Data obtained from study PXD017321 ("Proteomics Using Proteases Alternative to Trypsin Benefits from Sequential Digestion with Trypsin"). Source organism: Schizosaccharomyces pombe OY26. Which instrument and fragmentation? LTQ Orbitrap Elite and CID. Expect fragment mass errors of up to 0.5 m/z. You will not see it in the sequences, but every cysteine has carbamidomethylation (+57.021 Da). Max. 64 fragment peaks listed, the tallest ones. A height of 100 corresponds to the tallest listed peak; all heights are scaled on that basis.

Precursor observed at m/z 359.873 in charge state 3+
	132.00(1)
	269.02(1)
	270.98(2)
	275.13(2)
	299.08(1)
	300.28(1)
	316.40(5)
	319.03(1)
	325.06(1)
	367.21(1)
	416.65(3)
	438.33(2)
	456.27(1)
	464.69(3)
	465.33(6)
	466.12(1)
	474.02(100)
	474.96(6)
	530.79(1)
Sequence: DSKFVRVNL
Confidence in the match: 99%
Modified residues: none
Matched intensity: 78%
Bond coverage: 2 of 8
Protein match: Aspartate--tRNA ligase, cytoplasmic (dps1, O74407)
Protein positions: 226-234
Protein's organism: Schizosaccharomyces pombe
Precursor neutral mass: 1076.597 Da
Residues whose order the peaks leave open: D1-V7
Peak labels:
- b(8)³⁺, 316.40
- b(7)²⁺, 416.65
- b(8)-H2O²⁺, 464.69
- b(8)²⁺, 474.02